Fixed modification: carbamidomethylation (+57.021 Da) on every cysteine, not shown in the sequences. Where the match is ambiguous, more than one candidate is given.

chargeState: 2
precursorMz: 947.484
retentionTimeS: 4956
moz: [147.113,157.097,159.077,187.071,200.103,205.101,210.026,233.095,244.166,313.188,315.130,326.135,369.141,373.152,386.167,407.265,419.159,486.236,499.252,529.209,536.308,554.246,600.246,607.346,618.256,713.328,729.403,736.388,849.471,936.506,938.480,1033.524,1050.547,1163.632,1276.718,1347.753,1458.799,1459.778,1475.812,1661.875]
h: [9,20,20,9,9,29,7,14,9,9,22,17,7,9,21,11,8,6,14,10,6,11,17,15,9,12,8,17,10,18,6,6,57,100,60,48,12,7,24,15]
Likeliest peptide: TMN[+0.9840]AQAIINSIEAEFLK
Estimated probability: 95%
PTMs: deamidation on N3; Formula: C83H136N20O28S; Monoisotopic mass: 1892.9554 Da; Matched intensity: 83%; Bond coverage: 13 of 16; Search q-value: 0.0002; Source protein: Large ribosomal subunit protein bL19 (rplS, P36239); Location: 2-18; Species: Synechocystis sp.
Fragment assignments:
147.113	y1+ +K
407.265	y3+ +FL
536.308	y4+ +E
607.346	y5+ +A
736.388	y6+ +E
849.471	y7+ +I
936.506	y8+ +S
1050.547	y9+ +N
1163.632	y10+ +I
1276.718	y11+ +I
1347.753	y12+ +A
1475.812	y13+ +Q
1661.875	y15+ +N[+0.9840]A
233.095	b2+ +TM
419.159	b4+ +N[+0.9840]A
618.256	b6+ +QA
1033.524	y9-NH3+
729.403	y13-H2O++
529.209	b5-H2O+
600.246	b6-H2O+
713.328	b7-H2O+
205.101	a2+
938.480	parent-H2O++
159.077	int(N[+0.9840]A-CO)
187.071	int(N[+0.9840]A)
200.103	int(AQ)
313.188	int(QAI)
315.130	int(N[+0.9840]AQ)
386.167	int(N[+0.9840]AQA)

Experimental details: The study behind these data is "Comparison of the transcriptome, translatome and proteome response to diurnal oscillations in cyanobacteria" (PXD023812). Source species: Synechocystis sp. PCC 6803 substr. GT-I. The sample: strain: PCC 6803 substrain GT-I; material: cells; medium: BG-11; setting: turbidostat photobioreactor, artificial day-night light regime, 7% CO2. The proteins underwent trypsin digestion. The instrument in this experiment was Q Exactive HF; ions were fragmented by HCD.